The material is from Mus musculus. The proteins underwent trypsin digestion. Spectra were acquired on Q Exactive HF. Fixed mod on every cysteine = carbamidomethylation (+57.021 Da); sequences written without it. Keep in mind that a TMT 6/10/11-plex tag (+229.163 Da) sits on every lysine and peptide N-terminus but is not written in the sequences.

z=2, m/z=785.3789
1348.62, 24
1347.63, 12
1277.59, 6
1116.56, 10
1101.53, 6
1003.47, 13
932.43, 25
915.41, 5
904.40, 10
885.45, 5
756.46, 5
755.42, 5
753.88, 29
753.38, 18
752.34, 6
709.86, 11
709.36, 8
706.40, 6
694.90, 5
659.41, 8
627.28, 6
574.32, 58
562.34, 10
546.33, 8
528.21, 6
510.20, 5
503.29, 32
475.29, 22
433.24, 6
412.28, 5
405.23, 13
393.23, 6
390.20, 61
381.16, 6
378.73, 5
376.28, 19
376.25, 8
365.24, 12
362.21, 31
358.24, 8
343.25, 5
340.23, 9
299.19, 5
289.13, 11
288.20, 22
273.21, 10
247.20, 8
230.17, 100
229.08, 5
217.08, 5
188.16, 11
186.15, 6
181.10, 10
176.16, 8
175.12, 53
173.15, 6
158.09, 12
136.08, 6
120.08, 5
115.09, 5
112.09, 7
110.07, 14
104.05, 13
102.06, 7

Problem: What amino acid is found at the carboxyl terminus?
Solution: R = arginine.

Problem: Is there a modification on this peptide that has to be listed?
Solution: Yes, the peptide is modified: oxidation on M5.

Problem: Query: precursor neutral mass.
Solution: (m/z − 1.00728) × 2 = 1568.743 Da.

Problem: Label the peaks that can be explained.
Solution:
| m/z | ion |
|---|---|
| 175.12 | y1+ +R |
| 405.23 | y3+ +VM |
| 752.34 | y6+ +MSE |
| 390.20 | b1+ +C |
| 503.29 | b2+ +L |
| 574.32 | b3+ +A |
| 158.09 | y1-NH3+ |
| 289.13 | y2-NH3+ |
| 932.43 | y8-CH4SO+ |
| 1003.47 | y9-CH4SO+ |
| 1116.56 | y10-CH4SO+ |
| 885.45 | b6-CH4SO+ |
| 1101.53 | b8-CH4SO+ |
| 362.21 | a1+ |
| 475.29 | a2+ |
| 546.33 | a3+ |
| 753.38 | parent-CH4SO++ |
| 102.06 | immonium E |
| 104.05 | immonium M |
| 112.09 | immonium R-NH3 |
| 230.17 | cleaved tag |
| 753.88 | parent-CH4SO++ isotope |

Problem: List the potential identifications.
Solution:
1. CLAPM[Oxidation]MSEVMR, good

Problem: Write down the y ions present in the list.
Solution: y1, y3 and y6.

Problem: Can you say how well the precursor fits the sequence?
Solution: Referenced to the computed m/z of 785.3766, the error is +3.0 ppm.

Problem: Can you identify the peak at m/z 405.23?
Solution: You are looking at y3+ at m/z 405.23, which corresponds to the last 3 residues (VMR), charge 1+.

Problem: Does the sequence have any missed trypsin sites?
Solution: Count: 0.